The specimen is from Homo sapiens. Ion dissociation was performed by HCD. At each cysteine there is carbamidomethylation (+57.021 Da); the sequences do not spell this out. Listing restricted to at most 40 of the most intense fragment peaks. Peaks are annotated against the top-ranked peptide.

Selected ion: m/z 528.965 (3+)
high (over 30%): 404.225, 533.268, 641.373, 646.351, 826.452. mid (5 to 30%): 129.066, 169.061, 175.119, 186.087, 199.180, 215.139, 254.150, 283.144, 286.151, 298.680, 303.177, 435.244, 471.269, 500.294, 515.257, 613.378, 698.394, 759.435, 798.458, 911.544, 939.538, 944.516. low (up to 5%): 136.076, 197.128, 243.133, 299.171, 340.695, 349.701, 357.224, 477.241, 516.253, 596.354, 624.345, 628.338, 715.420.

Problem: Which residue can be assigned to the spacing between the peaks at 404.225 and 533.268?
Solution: The separation is 129.043, consistent with glutamate (E) at residue mass 129.043.

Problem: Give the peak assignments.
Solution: {"175.119": "y1 +R", "303.177": "y2 +Q", "404.225": "y3 +T", "533.268": "y4 +E", "646.351": "y5 +L", "759.435": "y6 +I", "944.516": "y8 +GQ", "357.224": "b3 +RSI", "471.269": "b4 +N", "641.373": "b6 +GL", "698.394": "b7 +G", "349.701": "b7 2+", "826.452": "b8 +Q", "939.538": "b9 +I", "286.151": "y2-NH3", "515.257": "y4-H2O", "628.338": "y5-H2O", "435.244": "y7-H2O 2+", "624.345": "b6-NH3", "340.695": "b7-H2O 2+", "613.378": "a6", "798.458": "a8", "911.544": "a9", "186.087": "int. GQ", "215.139": "int. LE-CO", "243.133": "int. LE", "299.171": "int. LGQ"}

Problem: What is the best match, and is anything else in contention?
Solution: RSINGLGQILETQR - 0.99

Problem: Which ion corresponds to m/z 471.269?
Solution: m/z 471.269 corresponds to b4, i.e. the first 4 residues (RSIN), charge 1+.